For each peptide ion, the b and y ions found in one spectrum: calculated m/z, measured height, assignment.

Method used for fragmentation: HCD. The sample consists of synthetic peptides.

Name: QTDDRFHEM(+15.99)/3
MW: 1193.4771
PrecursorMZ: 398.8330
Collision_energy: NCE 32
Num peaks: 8
166.053 100 y1
295.096 19 y2
368.166 27 y5^2
425.679 65 y6^2
432.155 20 y3
483.193 74 y7^2
515.223 17 b8^2
533.717 16 y8^2

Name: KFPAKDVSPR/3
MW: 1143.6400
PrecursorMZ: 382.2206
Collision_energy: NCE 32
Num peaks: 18
175.119 20 y1
180.106 1 y3^2
272.172 25 y2
276.171 6 b2
344.195 1 b6^2
351.201 19 y6^2
359.204 58 y3
373.223 1 b3
386.719 13 y7^2
435.246 70 y8^2
444.261 5 b4
458.272 84 y4
508.780 14 y9^2
572.355 1 b5
573.299 100 y5
701.394 40 y6
772.431 48 y7
869.484 4 y8

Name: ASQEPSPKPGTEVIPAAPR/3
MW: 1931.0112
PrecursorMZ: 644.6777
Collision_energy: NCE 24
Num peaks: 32
159.076 2 b2
256.153 22 y5^2
272.172 1 y2
287.135 7 b3
312.695 2 y6^2
343.209 1 y3
414.246 2 y4
416.178 23 b4
511.299 63 y5
513.230 1 b5
554.311 3 y11^2
600.262 1 b6
605.291 5 b12^2
618.359 1 y12^2
624.383 7 y6
654.825 13 b13^2
666.885 8 y13^2
710.401 4 y14^2
711.367 6 b14^2
723.451 3 y7
758.928 100 y15^2
795.412 1 b16^2
823.449 13 y16^2
825.410 1 b8
852.494 1 y8
879.457 1 b18^2
887.478 2 y17^2
1080.532 1 b11
1107.616 5 y11
1209.575 2 b12
1308.643 5 b13
1421.727 4 b14